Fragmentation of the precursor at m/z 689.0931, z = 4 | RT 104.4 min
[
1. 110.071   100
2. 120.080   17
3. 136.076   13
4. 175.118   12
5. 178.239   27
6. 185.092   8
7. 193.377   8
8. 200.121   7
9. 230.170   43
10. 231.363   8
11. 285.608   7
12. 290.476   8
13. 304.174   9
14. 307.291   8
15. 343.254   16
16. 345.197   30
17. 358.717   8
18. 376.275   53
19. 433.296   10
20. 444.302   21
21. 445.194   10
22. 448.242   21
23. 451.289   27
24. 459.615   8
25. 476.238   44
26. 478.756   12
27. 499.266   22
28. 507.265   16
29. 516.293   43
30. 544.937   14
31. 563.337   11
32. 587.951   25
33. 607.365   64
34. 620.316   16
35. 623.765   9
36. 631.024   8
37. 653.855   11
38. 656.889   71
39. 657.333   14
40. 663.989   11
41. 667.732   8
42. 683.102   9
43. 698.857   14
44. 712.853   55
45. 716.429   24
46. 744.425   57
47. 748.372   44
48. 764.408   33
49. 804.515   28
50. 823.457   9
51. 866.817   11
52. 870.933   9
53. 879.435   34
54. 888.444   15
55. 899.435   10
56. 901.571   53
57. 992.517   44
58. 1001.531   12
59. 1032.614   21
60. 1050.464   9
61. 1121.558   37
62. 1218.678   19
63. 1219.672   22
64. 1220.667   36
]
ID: [TMT6plex]-ITYHPDGPEGQAHEIDFTPPFR
Conf.: 0.99
Modifications: a TMT 6/10/11-plex tag on the N-terminus
Elemental formula: C123[13C]4H182N31[15N]O37
Monoisotopic mass: 2752.3448 Da
Precursor error: -0.6 ppm
Bonds covered: 15 of 21
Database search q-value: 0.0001
Precursor neutral mass: 2752.343 Da
Fragment annotation:
  110.071 Imm-H
  607.365 b3
  744.425 b4
  712.853 b11^2+
  748.372 b12^2+
  992.517 y8
  516.293 y4
  230.170 whole tag
  1121.558 y9
  879.435 y7
  764.408 y6
  587.951 b14^3+
  716.429 a4
  499.266 y4-NH3
  444.302 b2
  120.080 Imm-F
  620.316 b9^2+
  507.265 b7^2+
  343.254 b1
  544.937 b13^3+
  136.076 Imm-Y
  175.118 y1
  478.756 b6^2+
  663.989 b16^3+
  899.435 y16^2+
  304.174 y2-H2O

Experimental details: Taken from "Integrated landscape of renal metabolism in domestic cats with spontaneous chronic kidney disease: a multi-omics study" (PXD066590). Sample origin: Felis catus. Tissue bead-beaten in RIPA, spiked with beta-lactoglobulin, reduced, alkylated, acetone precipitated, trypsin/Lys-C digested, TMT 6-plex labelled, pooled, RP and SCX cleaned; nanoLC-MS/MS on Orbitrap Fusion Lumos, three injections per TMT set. Conditions of this sample: material: kidney medulla. Proteolysis was carried out with trypsin. Instrument used: Orbitrap Fusion Lumos.